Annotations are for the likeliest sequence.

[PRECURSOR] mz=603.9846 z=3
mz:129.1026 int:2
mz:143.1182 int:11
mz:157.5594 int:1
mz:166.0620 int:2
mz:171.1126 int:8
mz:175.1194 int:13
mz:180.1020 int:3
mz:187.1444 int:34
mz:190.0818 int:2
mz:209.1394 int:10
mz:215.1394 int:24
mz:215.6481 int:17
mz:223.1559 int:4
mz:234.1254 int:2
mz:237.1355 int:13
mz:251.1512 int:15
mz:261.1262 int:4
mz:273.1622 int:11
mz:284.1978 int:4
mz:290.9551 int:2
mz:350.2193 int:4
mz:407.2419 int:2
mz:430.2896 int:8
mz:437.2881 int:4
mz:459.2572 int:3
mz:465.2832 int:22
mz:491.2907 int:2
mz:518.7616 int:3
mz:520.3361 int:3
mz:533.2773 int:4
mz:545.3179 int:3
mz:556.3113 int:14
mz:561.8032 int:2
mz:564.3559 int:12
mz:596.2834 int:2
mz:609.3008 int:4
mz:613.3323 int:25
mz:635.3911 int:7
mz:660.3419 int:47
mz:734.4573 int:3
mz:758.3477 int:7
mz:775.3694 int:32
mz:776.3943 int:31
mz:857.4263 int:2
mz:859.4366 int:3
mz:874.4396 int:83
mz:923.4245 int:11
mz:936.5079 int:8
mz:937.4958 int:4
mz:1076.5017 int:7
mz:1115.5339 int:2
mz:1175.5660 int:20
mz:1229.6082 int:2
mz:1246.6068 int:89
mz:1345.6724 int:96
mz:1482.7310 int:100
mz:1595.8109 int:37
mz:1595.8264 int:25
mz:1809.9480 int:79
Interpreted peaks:
  175.1194 y1 +R
  430.2896 y3 +VR
  215.6481 y3^2
  545.3179 y4 +D
  273.1622 y4^2
  660.3419 y5 +D
  775.3694 y6 +N[Deamidated]
  874.4396 y7 +V
  1076.5017 y9 +SD
  1175.5660 y10 +V
  1246.6068 y11 +A
  1345.6724 y12 +V
  1482.7310 y13 +H
  1595.8109 y14 +L
  215.1394 b2 +TL
  465.2832 b4 +LH
  564.3559 b5 +V
  635.3911 b6 +A
  734.4573 b7 +V
  936.5079 b9 +SD
  758.3477 y6-NH3
  187.1444 a2
  437.2881 a4
  1809.9480 p
  143.1182 internal VA-CO
  171.1126 internal VA
  209.1394 internal HV-CO
  223.1559 internal LH-CO
  237.1355 internal HV
  251.1512 internal LH
  350.2193 internal LHV
  407.2419 internal HVAV
Top hit: TLLHVAVSDVN[Deamidated]DDVRR
Match probability: 0.99
Error: -3.4 ppm | Matched intensity: 83% | Backbone bonds with an ion: 12 of 15 | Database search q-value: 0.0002 | Organism: Spodoptera frugiperda

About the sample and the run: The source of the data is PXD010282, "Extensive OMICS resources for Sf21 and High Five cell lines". The study covers Spodoptera frugiperda and Trichoplusia ni. Recorded for this sample: strain: High Five; material: cells; extract: tryptic peptides, high pH reversed-phase prefractionated; method: MaxQuant Andromeda peak list, HCD FTMS. The digest was prepared with trypsin. Charge deconvolution was applied to those fragments whose charge was readable.